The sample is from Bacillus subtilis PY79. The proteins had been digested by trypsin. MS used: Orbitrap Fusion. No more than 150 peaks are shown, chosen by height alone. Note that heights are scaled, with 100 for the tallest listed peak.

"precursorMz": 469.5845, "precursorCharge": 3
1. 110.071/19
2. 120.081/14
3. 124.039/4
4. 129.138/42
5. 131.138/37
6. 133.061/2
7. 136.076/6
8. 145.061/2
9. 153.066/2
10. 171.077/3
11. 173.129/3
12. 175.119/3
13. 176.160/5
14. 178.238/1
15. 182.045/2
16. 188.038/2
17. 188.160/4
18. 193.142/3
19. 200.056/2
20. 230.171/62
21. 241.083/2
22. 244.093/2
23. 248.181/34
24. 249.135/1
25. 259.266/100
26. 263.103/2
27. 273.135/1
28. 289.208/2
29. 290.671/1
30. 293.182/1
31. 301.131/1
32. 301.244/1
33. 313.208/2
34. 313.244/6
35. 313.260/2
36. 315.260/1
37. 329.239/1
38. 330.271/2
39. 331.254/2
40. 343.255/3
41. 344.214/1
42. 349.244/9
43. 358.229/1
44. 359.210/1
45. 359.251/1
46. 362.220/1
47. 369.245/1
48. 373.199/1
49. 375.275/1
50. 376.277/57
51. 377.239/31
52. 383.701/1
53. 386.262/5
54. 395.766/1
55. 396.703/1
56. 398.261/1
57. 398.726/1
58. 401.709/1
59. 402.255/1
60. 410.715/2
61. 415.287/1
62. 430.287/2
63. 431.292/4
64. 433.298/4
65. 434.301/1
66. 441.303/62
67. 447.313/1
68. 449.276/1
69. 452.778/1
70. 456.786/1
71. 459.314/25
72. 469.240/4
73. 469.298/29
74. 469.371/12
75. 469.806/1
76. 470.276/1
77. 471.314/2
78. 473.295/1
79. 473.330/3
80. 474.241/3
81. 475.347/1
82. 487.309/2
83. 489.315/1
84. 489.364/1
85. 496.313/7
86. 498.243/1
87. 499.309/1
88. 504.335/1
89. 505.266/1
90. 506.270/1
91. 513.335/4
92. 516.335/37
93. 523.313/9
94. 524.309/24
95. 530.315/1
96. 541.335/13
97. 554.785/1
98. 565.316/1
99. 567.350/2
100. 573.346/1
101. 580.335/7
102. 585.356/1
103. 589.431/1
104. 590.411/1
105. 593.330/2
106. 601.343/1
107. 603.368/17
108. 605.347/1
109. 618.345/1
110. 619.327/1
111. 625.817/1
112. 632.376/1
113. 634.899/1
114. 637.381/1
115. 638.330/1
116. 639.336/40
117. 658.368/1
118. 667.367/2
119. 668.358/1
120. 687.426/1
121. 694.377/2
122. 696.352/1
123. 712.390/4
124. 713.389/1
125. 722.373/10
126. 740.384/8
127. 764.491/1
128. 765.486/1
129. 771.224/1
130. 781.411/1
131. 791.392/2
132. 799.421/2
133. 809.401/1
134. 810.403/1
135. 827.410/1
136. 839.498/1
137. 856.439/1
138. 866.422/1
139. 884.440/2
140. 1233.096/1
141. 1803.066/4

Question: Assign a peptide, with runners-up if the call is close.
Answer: [TMT6plex]-FFN[Deamidated]TSGM[Oxidation]K[TMT6plex]
Confidence in the match: confident
Runners-up: none

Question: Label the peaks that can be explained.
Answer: 120.08 immonium F | 129.14 reporter ion | 131.14 reporter ion | 230.17 tag ion | 290.67 y3++ | 349.24 a1 | 359.25 y1-NH3 | 376.28 y1 | 377.24 b1 | 459.31 y2-CH4SO | 496.31 a2 | 516.34 y3-CH4SO | 523.31 y2 | 524.31 b2 | 580.34 y3 | 603.37 y4-CH4SO | 639.34 b3 | 667.37 y4 | 712.39 a4 | 713.39 a4 M+1 | 722.37 b4-H2O | 740.38 b4 | 799.42 a5 | 809.40 b5-H2O | 810.40 b5-H2O M+1 | 827.41 b5 | 856.44 a6 | 866.42 b6-H2O | 884.44 b6

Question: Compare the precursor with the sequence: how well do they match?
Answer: The expected m/z is 469.5845, making the error 0.0 ppm.